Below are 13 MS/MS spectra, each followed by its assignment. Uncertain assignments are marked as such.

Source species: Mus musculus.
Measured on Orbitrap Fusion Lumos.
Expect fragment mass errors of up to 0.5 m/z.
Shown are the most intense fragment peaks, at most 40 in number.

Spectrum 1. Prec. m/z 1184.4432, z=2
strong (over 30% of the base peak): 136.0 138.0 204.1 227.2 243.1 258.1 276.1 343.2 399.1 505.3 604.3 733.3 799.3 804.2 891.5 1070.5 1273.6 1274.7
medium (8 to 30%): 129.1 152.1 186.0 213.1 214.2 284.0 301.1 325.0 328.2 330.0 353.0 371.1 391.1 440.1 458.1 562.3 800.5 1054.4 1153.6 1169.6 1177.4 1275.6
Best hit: no reliable match

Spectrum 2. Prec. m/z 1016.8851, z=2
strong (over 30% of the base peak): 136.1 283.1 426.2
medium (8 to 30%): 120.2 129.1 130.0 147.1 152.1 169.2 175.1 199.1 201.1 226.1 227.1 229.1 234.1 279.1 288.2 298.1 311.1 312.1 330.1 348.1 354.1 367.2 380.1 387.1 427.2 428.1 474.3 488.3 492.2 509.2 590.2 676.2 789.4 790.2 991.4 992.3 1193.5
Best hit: no peptide assigned

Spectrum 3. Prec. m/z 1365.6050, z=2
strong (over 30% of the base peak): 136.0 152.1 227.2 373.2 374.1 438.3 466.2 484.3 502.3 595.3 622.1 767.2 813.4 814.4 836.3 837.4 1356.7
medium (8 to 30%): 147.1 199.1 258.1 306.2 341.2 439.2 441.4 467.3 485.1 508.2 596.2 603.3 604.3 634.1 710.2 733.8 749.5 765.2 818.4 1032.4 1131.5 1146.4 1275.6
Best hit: unknown

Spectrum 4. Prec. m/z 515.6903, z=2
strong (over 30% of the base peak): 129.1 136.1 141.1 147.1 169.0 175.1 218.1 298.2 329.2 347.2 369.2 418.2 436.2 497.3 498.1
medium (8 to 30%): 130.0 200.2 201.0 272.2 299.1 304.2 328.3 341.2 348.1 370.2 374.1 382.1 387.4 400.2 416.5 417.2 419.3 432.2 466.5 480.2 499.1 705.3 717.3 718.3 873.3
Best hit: S[Phospho]SANEDEAK
ID confidence: possible, 55%
Also possible: SS[Phospho]ANEDEAK [possible, 45%]
The fragments leave the site open.
Protein's organism: Mus musculus
Fragment annotation (best match):
129.1 → y1-H2O
147.1 → y1
200.2 → y2-H2O
218.1 → y2
298.2 → a3
347.2 → y3
432.2 → y8^2
466.5 → p-H3PO4^2
705.3 → y6

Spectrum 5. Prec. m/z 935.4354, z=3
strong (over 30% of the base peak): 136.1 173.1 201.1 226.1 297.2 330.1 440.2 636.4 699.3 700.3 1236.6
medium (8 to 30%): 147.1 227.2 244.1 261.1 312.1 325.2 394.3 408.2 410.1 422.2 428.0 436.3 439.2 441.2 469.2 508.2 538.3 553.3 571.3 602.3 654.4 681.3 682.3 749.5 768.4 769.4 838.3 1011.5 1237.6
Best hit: unknown

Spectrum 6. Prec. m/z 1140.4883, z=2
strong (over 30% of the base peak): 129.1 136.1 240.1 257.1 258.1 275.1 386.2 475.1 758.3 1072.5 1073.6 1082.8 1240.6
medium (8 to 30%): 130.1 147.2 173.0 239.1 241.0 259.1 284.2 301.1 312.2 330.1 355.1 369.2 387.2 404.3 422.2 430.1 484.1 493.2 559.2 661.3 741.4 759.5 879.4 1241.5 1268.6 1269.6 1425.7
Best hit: GDQEEELDRPVSS[Phospho]PGEAEQK
ID confidence: likely, 80%
Also possible: GDQEEELDRPVS[Phospho]SPGEAEQK [unlikely, 15%]
The fragments leave the site open.
Protein's organism: Mus musculus
Fragment annotation (best match):
129.1 → y1-H2O
147.2 → y1
173.0 → b2
257.1 → y2-H2O
258.1 → y2-NH3
275.1 → y2
284.2 → b3-NH3
301.1 → b3
386.2 → y3-H2O
404.3 → y3
430.1 → b4
475.1 → y4
559.2 → b5
661.3 → y6
758.3 → y7
759.5 → y7 iso1
1072.5 → b9
1268.6 → b11
1269.6 → b11 iso1

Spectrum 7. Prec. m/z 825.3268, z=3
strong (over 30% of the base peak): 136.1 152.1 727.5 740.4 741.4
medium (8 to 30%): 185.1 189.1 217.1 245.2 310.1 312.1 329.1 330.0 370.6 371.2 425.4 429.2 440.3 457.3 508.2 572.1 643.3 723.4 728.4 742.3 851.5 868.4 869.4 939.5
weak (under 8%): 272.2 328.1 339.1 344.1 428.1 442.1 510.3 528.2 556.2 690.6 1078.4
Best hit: no reliable match

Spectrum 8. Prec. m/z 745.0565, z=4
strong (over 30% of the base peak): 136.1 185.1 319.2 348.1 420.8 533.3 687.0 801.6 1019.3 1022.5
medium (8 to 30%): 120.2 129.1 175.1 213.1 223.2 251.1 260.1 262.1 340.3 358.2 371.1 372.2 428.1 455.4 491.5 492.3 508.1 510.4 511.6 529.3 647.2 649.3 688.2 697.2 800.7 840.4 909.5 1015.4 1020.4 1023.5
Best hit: unidentified

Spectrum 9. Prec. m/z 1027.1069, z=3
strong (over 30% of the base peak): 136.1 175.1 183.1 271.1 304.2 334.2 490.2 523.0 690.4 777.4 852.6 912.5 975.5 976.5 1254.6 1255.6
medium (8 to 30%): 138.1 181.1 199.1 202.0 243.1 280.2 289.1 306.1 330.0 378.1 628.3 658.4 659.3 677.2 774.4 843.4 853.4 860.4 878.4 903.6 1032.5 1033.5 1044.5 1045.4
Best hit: not identified

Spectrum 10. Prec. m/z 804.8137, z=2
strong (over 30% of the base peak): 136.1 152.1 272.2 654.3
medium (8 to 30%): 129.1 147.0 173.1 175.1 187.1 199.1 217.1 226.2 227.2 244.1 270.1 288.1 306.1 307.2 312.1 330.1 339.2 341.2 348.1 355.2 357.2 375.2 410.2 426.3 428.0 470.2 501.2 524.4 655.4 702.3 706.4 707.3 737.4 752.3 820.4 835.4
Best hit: DTASLSTT[Phospho]PSES[Phospho]PR
ID confidence: possible, 45%
Also possible: DTASLS[Phospho]TTPSES[Phospho]PR [possible, 40%]; DTASLST[Phospho]TPSES[Phospho]PR [unlikely, 5%]
The fragments leave the site open.
Protein's organism: Mus musculus
Fragment annotation (best match):
175.1 → y1
199.1 → b2-H2O
217.1 → b2
270.1 → b3-H2O
272.2 → y2
288.1 → b3
341.2 → y3-H3PO4
357.2 → b4-H2O
375.2 → b4
470.2 → y4-H3PO4 or b5-H2O
654.3 → y6-H3PO4
752.3 → y6
835.4 → y7-H3PO4

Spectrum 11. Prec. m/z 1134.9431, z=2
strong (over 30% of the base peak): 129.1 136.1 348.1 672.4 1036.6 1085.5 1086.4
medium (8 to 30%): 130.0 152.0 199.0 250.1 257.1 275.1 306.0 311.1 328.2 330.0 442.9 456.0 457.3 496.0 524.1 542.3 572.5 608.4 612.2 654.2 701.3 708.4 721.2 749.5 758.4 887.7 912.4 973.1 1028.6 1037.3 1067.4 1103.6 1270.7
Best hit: ES[Phospho]EDNDLGKESEGEDS[Phospho]LKK
ID confidence: likely, 70%
Also possible: ESEDNDLGKES[Phospho]EGEDS[Phospho]LKK [unlikely, 15%]; ES[Phospho]EDNDLGKES[Phospho]EGEDSLKK [unlikely, 10%]
The fragments leave the site open.
Protein's organism: Mus musculus
Fragment annotation (best match):
129.1 → y1-H2O
199.0 → b2-H3PO4
257.1 → y2-H2O
275.1 → y2
328.2 → b3-H3PO4
457.3 → y4-H3PO4
572.5 → y5-H3PO4
672.4 → b6-H3PO4
701.3 → y6-H3PO4
758.4 → y7-H3PO4
912.4 → a8
1103.6 → y10-H3PO4

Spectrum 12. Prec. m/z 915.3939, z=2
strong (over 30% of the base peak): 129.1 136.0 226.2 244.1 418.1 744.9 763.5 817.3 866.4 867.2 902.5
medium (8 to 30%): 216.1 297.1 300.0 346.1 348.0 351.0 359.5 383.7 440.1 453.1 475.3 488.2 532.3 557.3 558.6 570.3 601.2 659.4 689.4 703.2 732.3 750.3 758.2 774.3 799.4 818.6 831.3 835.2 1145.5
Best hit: not identified

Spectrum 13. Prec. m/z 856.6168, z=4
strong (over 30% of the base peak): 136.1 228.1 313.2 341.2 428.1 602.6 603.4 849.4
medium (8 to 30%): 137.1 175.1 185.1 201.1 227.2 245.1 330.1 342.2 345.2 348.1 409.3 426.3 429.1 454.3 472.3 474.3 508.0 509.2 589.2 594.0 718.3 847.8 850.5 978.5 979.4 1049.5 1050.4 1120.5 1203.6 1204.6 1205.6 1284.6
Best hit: unassigned